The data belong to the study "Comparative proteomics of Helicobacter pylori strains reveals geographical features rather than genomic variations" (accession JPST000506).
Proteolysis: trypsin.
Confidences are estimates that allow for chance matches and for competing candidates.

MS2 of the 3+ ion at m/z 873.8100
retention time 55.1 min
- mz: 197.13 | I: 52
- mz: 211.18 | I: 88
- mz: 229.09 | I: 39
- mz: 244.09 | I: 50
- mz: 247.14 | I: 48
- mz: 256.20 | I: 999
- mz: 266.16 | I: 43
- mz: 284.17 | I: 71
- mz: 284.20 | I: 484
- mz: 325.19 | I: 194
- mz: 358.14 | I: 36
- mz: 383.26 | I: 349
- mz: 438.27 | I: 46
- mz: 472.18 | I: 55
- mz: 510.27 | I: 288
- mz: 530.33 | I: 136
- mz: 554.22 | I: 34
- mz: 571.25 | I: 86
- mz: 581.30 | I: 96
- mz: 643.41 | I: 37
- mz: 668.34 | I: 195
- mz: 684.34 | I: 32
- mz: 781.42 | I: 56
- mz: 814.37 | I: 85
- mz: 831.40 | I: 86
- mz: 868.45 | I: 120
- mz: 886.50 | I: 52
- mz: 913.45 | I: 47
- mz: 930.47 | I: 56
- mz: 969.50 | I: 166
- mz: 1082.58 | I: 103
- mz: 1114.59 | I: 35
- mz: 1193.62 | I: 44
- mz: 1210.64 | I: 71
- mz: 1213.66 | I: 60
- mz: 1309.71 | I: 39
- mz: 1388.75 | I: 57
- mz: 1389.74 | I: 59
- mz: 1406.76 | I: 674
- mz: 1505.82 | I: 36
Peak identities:
y2 +HK	284.17
y4 +PE	510.27
y5 +A	581.30
y6 +S	668.34
y7 +I	781.42
y8 +S	868.45
y9 +T	969.50
y10 +L	1082.58
y11 +Q	1210.64
y12 +V	1309.71
y13 +P	1406.76
y14 +V	1505.82
b2 +[Carbamidomethyl]-LI	284.20
b3 +V	383.26
b4 +F	530.33
b5 +L	643.41
b7 +NE	886.50
b9 +NN	1114.59
b10 +V	1213.66
y2-H2O	266.16
y11-NH3	1193.62
y13-H2O	1388.75
y13-NH3	1389.74
a2	256.20
internal-VP	197.13
internal-NN	229.09
internal-NE	244.09
internal-VF	247.14
internal-PVQ	325.19
internal-NEN	358.14
internal-PVQL	438.27
internal-NENN	472.18
Top hit: [Carbamidomethyl]-LIVFLNENNVPVQLTSISAPEHK
ID confidence: fair, 75%
Could also be: something unlisted - speculative, 25%